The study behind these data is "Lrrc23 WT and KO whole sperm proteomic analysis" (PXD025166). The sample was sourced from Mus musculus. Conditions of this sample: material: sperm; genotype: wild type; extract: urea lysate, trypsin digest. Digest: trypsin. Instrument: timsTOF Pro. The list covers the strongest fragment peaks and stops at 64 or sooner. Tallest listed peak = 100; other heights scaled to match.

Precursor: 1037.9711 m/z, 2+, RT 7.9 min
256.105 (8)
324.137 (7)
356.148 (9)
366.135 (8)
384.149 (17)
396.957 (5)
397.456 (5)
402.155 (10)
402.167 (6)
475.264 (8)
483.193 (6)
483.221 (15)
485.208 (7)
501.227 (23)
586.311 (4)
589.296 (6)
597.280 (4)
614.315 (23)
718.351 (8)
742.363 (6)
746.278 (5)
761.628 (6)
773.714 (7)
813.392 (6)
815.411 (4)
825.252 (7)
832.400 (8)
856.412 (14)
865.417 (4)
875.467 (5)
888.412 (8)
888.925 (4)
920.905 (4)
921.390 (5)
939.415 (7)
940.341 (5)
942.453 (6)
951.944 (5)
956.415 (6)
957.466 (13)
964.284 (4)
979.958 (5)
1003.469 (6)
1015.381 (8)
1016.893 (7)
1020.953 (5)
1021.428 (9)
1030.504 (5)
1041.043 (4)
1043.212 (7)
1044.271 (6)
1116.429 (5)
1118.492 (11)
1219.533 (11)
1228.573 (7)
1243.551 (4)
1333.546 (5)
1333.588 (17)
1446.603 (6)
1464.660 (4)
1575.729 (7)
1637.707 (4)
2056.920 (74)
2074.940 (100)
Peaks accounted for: 2074.940 = precursor | 614.315 = b5 | 501.227 = b4 | 384.149 = b3-H2O | 1333.588 = y12 | 483.221 = b4-H2O | 856.412 = b7 | 957.466 = b8 | 1219.533 = y11 | 1118.492 = y10 | 832.400 = y7 | 718.351 = y6 | 475.264 = y4 | 742.363 = b6 | 402.167 = b3 | 1003.469 = y9 | 951.944 = y17(2+) | 1243.551 = b11 | 597.280 = b5-NH3
Best match: [+57.0215]-DQTVIQNTDGNNNEAWAK [85%]
Precursor error: -3.6 ppm; Bond coverage: 11 of 17; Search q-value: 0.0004; Protein match: Serotransferrin (TF, Q29443); Neutral mass: 2073.928 Da